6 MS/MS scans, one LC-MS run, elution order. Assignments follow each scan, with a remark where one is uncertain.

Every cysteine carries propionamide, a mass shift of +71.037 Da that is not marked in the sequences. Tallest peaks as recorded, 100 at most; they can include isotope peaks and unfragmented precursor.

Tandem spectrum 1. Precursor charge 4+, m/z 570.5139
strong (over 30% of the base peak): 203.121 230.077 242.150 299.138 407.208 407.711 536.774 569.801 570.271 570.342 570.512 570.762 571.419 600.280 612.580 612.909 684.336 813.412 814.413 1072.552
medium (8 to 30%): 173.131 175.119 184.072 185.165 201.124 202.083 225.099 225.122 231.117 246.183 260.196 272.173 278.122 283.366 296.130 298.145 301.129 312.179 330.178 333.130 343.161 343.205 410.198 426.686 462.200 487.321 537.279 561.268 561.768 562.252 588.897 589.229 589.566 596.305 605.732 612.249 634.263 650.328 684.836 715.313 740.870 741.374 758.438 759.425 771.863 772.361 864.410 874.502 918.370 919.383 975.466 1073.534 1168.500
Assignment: HYEAVHDAGN(deam)DSSHGGEALALK
Confidence in the match: favoured, 75%
Fragment assignments:
precursor^4 M+1: 570.762
b_5: 600.280
precursor^4: 570.512
b_18^3: 612.580
b_18^3 M+1: 612.909
b_2: 301.129
y_8: 758.438
b_7^2: 426.686
b_8^2: 462.200
b_17^3: 588.897
b_17^3 M+1: 589.229
y_2: 260.196
y_16^2: 771.863
b_18^2: 918.370
b_17^3 M+2: 589.566
y_16^2 M+1: 772.361
b_11^2: 605.732

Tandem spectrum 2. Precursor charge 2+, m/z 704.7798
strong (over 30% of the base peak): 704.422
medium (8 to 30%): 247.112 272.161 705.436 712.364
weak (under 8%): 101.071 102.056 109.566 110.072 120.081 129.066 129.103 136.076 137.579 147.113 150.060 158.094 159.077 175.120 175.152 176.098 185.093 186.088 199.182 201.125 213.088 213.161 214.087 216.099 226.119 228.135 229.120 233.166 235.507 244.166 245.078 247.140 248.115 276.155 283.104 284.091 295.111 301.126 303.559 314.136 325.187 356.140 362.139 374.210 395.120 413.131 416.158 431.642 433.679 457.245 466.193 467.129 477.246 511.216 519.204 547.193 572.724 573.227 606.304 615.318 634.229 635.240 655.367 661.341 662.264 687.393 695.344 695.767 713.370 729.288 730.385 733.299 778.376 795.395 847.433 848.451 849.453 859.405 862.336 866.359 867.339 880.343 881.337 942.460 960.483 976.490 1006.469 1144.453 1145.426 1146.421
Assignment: QGDEVSMHYDPM
Confidence in the match: secure, 99%
Fragment assignments:
y_2: 247.112
b_10-17: 1145.426
b_10-18^2: 572.724
b_4-17: 413.131
Imm-H: 110.072
int(HYD): 416.158
b_10-18: 1144.453
Imm-Y: 136.076
y_5: 662.264
b_3-17: 284.091
y_2 M+1: 248.115
y_3: 362.139
y_7: 880.343
b_10-17 M+1: 1146.421
Imm-E: 102.056
b_7-18: 729.288
int(SMH): 356.140
b_8-18^2: 433.679
a_1: 101.071
int(SMHY): 519.204
b_8-17: 867.339
b_10-18^2 M+1: 573.227
precursor-18^2: 695.767
b_2: 186.088
b_3-18: 283.104
y_7-18: 862.336
y_1: 150.060
b_8-18: 866.359
a_2: 158.094
b_5-18: 511.216

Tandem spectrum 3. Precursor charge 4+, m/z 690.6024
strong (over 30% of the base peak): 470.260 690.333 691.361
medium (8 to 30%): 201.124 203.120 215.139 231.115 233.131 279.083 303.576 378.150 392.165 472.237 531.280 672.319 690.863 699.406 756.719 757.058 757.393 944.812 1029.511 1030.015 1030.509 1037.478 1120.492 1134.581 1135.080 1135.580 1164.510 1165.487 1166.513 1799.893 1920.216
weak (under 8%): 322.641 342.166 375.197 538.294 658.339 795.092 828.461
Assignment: VMM(ox)LPLSTIEDKEAEEVQTKPPEK isolated at M+1
Confidence in the match: probable, 85%
Also possible: VM(ox)MLPLSTIEDKEAEEVQTKPPEK isolated at M+1, outside chance, 5%
The peaks do not settle the modification site.
Fragment assignments under the best match:
y_4: 470.260
y_20^2: 1134.581
y_20^3: 756.719
int(TI): 215.139
b_3: 378.150
y_18^2: 1029.511
a_2: 203.120
y_20^2 M+1: 1135.080
y_20^3 M+1: 757.058
y_20^2 M+2: 1135.580
y_18^2 M+1: 1030.015
int(MM(ox)): 279.083
y_18^2 M+2: 1030.509
y_6: 699.406
b_2: 231.115
y_20^3 M+2: 757.393
int(LS): 201.124
int(MM(ox)L): 392.165

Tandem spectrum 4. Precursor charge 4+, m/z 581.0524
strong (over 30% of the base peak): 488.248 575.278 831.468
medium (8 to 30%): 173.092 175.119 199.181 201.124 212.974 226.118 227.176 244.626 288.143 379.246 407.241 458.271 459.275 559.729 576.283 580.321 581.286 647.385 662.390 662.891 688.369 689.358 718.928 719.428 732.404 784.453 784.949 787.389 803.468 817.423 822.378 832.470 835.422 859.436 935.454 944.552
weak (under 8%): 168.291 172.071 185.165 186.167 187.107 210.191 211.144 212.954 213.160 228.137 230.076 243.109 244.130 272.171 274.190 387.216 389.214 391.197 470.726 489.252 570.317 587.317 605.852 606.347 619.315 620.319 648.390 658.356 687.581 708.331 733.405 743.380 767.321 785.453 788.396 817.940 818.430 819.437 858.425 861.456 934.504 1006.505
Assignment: VIGHPDIVINN(deam)AAGNFISPSER
Confidence in the match: uncertain, 60%
Also possible: VIGHPDIVIN(deam)NAAGNFISPSER, outside chance, 35%
The peaks do not settle the modification site.
Fragment assignments under the best match:
y_5: 575.278
b_8: 831.468
y_4: 488.248
b_7: 732.404
y_6: 688.369
y_5 M+1: 576.283
y_1: 175.119
b_8 M+1: 832.470
b_16^2: 817.423
b_9: 944.552
y_7: 835.422
a_4: 379.246
b_4: 407.241
y_4^2: 244.626
int(IS): 201.124
y_5^2: 288.143
int(GN): 172.071
b_7 M+1: 733.405
b_6: 619.315
b_11^2: 587.317
a_2: 185.165
b_13^2: 658.356
y_9: 1006.505
b_6 M+1: 620.319
y_4 M+1: 489.252
b_2: 213.160
int(AGN): 243.109
int(NN(deam)): 230.076
int(IN): 228.137
y_3: 391.197

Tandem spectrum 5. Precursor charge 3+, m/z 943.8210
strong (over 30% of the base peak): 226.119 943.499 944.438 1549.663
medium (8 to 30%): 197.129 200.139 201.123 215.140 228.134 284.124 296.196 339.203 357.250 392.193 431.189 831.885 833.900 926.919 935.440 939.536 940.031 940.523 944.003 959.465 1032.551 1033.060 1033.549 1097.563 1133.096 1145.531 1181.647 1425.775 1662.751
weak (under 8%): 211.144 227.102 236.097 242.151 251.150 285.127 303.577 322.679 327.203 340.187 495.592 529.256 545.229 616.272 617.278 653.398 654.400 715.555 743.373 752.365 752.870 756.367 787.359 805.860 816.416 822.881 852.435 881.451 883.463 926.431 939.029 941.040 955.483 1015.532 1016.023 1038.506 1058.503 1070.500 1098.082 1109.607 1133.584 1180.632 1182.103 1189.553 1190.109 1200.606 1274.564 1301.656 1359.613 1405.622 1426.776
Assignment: AKSLLLTTIPQ(deam)IGSMEWSETLHNMK
Confidence in the match: favoured, 65%
Also possible: AKSLLLTTIPQIGSMEWSETLHNMK isolated at M+1, outside chance, 20%
The 1 Da shift has two readings: isotope or deamidation.
Fragment assignments under the best match:
y_13: 1549.663
b_2: 200.139
y_14: 1662.751
y_9: 1145.531
y_14^2: 831.885
y_8: 959.465
y_3: 392.193
y_10: 1274.564
y_4: 529.256
y_6: 743.373
int(IPQ(deam)): 340.187
y_11: 1405.622
y_14-18^2: 822.881

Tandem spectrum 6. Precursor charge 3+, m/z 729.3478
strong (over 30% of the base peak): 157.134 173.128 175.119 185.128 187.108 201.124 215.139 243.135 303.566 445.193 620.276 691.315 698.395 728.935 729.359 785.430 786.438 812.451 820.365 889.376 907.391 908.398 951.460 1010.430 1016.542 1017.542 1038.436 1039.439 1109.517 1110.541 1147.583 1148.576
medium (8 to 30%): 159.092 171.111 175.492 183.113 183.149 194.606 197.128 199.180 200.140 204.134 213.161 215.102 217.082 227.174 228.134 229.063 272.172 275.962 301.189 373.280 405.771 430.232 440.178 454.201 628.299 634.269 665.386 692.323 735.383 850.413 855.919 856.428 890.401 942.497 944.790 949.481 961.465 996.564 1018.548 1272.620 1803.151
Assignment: RYGGEGAESMMGFFYELLK isolated at M+1
Confidence in the match: probable, 90%
Fragment assignments:
y_8: 1016.542
b_9-18: 889.376
b_9: 907.391
b_10: 1038.436
b_6: 620.276
y_8 M+1: 1017.542
b_8: 820.365
b_10 M+1: 1039.439
y_9: 1147.583
b_7: 691.315
a_10: 1010.430
b_9 M+1: 908.398
b_9-18^2: 445.193
y_6: 812.451
y_5: 665.386
y_8 M+2: 1018.548
y_3: 373.280
y_7-17: 942.497
int(FYE): 440.178
b_9^2: 454.201
b_7 M+1: 692.323

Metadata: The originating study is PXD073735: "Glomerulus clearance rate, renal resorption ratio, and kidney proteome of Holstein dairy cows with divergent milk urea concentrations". The sample was obtained from Bos taurus. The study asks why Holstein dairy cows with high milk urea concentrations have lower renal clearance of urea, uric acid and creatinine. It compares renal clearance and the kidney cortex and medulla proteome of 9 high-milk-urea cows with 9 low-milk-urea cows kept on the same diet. Peptides were produced with trypsin as the protease. The mass spectrometer was Q Exactive HF.